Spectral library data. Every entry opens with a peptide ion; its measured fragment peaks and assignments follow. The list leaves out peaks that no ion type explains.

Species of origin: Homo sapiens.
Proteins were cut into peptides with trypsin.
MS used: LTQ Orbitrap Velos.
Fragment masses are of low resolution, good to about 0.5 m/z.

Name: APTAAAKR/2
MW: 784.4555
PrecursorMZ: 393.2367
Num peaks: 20
140.94 26 a2
168.92 31 b2
174.97 40 y1
270.01 31 b3
300.04 109 y6-H2O^2+
303.05 20 y2
309.20 172 y6^2+
323.01 20 b4-H2O
341.06 42 b4
357.71 237 y7^2+
374.13 57 y3
384.26 999 precursor-H2O^2+
445.17 96 y4
446.15 28 y4 iso1
516.21 89 y5
517.14 31 y5 iso1
611.22 44 b7
612.20 14 b7 iso1
617.24 159 y6
618.20 59 y6 iso1
Probability: 99%